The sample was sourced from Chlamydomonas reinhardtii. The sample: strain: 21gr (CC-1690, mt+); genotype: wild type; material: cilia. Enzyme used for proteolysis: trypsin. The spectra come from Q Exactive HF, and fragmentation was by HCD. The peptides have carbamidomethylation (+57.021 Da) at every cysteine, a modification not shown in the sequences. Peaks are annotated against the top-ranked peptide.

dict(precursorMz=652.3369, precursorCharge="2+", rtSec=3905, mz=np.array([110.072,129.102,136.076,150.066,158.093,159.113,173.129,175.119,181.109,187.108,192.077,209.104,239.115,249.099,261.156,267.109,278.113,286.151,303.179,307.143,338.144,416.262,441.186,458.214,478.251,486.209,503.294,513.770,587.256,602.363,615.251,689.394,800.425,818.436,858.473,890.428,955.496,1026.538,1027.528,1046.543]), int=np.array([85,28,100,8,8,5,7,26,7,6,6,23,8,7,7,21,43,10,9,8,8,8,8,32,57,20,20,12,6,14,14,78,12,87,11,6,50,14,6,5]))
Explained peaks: 129.102 [y1-H2O], 159.113 [a2], 187.108 [b2], 261.156 [y2], 890.428 [y8]
Top hit: VSINGEGWTVNK
Confidence: probable
Mods: none; Molecular formula: C57H90N16O19; Monoisotopic mass: 1302.6568 Da; Error: +1.9 ppm; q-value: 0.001; Precursor neutral mass: 1302.659 Da